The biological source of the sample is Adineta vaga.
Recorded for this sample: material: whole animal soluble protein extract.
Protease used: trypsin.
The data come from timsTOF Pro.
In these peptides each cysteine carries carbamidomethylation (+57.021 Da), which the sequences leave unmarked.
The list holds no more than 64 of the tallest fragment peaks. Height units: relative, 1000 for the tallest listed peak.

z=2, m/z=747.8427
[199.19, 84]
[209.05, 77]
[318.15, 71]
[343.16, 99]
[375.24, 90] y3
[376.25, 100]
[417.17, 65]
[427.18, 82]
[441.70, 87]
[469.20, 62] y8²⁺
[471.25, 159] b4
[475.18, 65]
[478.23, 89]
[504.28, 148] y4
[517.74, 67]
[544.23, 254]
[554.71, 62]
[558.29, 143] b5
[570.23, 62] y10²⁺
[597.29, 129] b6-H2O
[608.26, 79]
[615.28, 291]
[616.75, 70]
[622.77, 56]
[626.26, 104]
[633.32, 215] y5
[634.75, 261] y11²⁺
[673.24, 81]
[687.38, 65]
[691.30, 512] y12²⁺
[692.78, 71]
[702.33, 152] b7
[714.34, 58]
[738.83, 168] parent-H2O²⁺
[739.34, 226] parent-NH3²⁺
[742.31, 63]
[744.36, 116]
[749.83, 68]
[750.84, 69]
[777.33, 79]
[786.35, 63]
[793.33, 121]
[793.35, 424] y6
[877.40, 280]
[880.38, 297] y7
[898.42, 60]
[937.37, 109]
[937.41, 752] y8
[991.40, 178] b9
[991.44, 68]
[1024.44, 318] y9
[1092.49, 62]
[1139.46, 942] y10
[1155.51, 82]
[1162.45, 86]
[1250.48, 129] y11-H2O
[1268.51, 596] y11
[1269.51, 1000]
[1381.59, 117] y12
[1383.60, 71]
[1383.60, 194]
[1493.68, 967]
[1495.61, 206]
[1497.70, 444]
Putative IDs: {"IIEDSGSCEESLR": 0.99}
Mods: only the fixed ones; Matched intensity: 49%; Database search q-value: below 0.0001; Precursor neutral mass: 1493.671 Da; Stretches of unproven order: S11-R13